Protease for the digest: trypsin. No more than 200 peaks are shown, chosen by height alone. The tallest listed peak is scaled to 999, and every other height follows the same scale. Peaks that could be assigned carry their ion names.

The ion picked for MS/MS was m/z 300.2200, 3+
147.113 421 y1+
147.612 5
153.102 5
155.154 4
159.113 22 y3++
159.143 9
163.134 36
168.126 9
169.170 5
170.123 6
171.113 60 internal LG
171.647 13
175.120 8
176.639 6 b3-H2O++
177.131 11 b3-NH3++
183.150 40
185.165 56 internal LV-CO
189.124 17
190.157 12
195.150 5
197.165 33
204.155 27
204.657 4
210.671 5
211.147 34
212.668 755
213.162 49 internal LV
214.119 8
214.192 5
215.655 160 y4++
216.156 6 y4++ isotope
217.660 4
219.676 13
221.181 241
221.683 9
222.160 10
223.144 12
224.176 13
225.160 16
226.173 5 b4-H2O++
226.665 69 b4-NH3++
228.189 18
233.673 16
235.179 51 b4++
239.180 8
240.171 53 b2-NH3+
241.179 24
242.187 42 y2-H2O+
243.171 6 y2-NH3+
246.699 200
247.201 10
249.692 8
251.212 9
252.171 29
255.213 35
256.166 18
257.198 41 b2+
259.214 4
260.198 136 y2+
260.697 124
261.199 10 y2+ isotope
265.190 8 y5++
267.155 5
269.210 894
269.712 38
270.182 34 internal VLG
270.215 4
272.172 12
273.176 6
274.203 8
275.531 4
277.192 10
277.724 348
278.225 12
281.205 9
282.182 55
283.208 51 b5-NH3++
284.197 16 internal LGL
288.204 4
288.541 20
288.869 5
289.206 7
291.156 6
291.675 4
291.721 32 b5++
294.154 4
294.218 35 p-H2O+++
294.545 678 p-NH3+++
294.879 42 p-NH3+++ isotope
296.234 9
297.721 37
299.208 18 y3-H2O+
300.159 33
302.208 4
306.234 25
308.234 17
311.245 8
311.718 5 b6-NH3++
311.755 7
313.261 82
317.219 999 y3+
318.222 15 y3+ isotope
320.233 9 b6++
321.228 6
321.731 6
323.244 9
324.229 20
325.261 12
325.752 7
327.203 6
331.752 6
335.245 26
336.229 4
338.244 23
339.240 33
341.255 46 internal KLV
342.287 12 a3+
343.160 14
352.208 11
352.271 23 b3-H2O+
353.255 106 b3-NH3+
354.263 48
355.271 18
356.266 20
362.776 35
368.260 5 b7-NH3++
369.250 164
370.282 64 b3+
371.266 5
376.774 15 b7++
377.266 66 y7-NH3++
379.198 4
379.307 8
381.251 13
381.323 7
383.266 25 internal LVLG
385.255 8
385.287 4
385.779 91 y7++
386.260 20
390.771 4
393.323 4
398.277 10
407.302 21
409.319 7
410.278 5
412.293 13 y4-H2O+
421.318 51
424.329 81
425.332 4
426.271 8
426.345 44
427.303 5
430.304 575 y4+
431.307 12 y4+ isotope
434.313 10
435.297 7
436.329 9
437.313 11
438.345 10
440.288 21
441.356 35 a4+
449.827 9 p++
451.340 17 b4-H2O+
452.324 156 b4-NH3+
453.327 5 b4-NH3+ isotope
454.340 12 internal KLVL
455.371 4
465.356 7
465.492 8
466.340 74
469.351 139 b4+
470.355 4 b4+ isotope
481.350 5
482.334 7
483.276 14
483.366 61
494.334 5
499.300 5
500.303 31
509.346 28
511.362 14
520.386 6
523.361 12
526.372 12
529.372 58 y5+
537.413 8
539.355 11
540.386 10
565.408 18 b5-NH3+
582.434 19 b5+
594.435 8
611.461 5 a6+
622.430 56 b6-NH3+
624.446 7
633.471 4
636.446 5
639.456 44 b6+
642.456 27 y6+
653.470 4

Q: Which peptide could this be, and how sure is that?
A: KKLVLGLK
Estimated confidence: very strong, 99%

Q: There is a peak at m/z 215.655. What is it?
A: The annotation at m/z 215.655 is y4++, which stands for the last 4 residues (LGLK), charge 2+.

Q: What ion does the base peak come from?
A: The ion observed at m/z 317.219 is y3+. It represents the last 3 residues (GLK), charge 1+.